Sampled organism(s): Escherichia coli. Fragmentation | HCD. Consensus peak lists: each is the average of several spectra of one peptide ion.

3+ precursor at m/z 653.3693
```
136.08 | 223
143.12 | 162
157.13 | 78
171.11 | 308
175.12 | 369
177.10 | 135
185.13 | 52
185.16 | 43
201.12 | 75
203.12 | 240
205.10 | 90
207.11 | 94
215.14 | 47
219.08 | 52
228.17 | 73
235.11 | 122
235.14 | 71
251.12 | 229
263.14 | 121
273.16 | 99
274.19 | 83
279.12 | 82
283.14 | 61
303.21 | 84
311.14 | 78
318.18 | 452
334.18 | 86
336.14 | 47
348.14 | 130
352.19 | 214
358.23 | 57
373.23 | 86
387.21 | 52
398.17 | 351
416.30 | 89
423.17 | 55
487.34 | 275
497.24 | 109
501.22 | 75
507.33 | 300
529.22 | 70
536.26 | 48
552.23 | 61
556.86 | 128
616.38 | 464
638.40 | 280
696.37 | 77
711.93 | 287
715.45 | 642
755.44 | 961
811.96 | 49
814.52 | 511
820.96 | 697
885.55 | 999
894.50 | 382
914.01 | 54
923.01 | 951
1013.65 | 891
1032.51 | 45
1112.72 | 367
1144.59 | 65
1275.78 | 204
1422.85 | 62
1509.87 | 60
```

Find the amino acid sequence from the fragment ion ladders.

The precursor at m/z 653.3693, charge 3+, has a neutral mass of 1957.086 Da.

y ladder, starting at 19.018 for water plus a proton, read from the C-terminus:
y1 175.12: +156.10 = R
y2 303.21: +128.09 = K
y3 416.30: +113.09 = L/I
y4 487.34: +71.04 = A
y5 616.38: +129.04 = E
y6 715.45: +99.07 = V
y7 814.52: +99.07 = V
y8 885.55: +71.03 = A
y9 1013.65: +128.10 = K
y10 1112.72: +99.07 = V
y11 1275.78: +163.06 = Y
y12 1422.85: +147.07 = F
y13 1509.87: +87.02 = S
Between the last y ion and the whole peptide (MH+): 448.22 = a stretch that the mass alone does not identify

b ions: N-terminus first, starting mass one proton (1.007):
b2 171.11: +170.10 = perhaps A + V, or G + L/I (order unknown)
b3 318.18: +147.07 = F
b? 1144.59: +826.41 = a stretch that the mass alone does not identify

Joining the ladders at b 318.18 and y 1509.87: 131.05 = M

Reading, N- to C-terminus: {170.10}FMSFYVKAVVEALKR (unresolved stretches are given as masses). L = Leu or Ile.

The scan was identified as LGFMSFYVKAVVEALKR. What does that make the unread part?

170.10: LG, 170.106 by calculation
Peptide mass: 1957.086 Da (calculated).

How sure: very high
Fragment annotation: 136.08 [Imm-Y], 143.12 [a2], 157.13 [AL-CO internal], 171.11 [b2], 175.12 [y1], 177.10 [GF-CO internal], 185.13 [AL internal], 205.10 [GF internal], 207.11 [SF-CO internal], 219.08 [MS internal], 228.17 [VK internal], 235.11 [SF internal], 235.14 [YV-CO internal], 251.12 [FM-CO internal], 263.14 [YV internal], 279.12 [FM internal], 283.14 [FY-CO internal], 303.21 [y2], 311.14 [FY internal], 318.18 [b3], 336.14 [GFM internal], 358.23 [y6 2+], 398.17 [SFY internal], 416.30 [y3], 423.17 [GFMS internal], 487.34 [y4], 497.24 [SFYV internal], 507.33 [y9 2+], 529.22 [MSFY internal], 556.86 [y10 2+], 616.38 [y5], 638.40 [y11 2+], 711.93 [y12 2+], 715.45 [y6], 755.44 [y13 2+], 811.96 [y14-H2O 2+], 814.52 [y7], 820.96 [y14 2+], 885.55 [y8], 894.50 [y15 2+], 914.01 [y16-H2O 2+], 923.01 [y16 2+], 1013.65 [y9], 1112.72 [y10], 1144.59 [b10], 1275.78 [y11], 1422.85 [y12], 1509.87 [y13]